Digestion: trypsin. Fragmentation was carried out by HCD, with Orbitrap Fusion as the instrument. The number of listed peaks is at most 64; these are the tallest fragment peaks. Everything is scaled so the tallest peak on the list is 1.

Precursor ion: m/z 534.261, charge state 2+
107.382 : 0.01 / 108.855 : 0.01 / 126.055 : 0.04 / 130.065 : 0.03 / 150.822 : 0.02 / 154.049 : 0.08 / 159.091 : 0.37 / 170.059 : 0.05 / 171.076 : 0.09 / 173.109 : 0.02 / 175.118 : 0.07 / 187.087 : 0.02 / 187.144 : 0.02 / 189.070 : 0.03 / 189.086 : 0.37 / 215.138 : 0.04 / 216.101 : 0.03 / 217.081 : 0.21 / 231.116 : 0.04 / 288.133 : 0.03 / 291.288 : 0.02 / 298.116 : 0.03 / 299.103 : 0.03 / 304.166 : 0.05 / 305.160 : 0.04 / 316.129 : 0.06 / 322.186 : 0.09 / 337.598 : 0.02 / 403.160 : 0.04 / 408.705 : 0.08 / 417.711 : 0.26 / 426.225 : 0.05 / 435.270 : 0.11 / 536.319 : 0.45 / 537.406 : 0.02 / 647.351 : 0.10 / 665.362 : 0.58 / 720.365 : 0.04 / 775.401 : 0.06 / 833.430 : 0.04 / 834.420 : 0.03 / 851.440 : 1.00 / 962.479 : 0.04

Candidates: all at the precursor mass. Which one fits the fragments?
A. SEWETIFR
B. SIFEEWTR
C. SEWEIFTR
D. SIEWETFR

A - SEWETIFR.

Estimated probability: 0.99
Fragment ions: 175.118 -> y1, 322.186 -> y2, 435.270 -> y3, 536.319 -> y4, 665.362 -> y5, 851.440 -> y6, 426.225 -> y6 2+, 217.081 -> b2, 403.160 -> b3, 305.160 -> y2-NH3, 647.351 -> y5-H2O, 833.430 -> y6-H2O, 834.420 -> y6-NH3, 417.711 -> y6-NH3 2+, 962.479 -> y7-H2O, 189.086 -> a2, 187.144 -> int TI-CO, 215.138 -> int TI, 288.133 -> int EW-CO, 298.116 -> int EW-H2O, 316.129 -> int EW, 159.091 -> imm W